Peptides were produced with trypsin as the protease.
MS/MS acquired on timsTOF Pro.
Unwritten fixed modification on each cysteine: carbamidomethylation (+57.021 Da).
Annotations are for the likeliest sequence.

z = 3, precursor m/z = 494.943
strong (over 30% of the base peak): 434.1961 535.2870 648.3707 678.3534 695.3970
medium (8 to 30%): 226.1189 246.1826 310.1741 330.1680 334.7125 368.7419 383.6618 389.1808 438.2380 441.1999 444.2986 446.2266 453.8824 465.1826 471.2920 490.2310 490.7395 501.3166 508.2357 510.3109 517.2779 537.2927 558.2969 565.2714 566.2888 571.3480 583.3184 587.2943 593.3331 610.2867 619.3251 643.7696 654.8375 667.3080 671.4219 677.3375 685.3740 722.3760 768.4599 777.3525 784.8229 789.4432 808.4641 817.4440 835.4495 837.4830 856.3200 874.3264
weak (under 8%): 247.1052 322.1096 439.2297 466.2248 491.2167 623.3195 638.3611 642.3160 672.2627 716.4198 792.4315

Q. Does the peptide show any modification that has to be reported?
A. Nope.

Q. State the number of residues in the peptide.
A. 12 residues.

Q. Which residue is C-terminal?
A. K = lysine.

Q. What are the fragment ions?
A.
* 310.1741 = y(2)
* 330.1680 = b(3)
* 389.1808 = internal PQY
* 438.2380 = y(3)
* 517.2779 = y(4)-H2O
* 535.2870 = y(4)
* 648.3707 = y(5)
* 685.3740 = y(11)++
* 722.3760 = b(6)
* 817.4440 = b(7)-H2O
* 835.4495 = b(7)

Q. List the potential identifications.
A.
- ITDKYTIIPQYK (99%)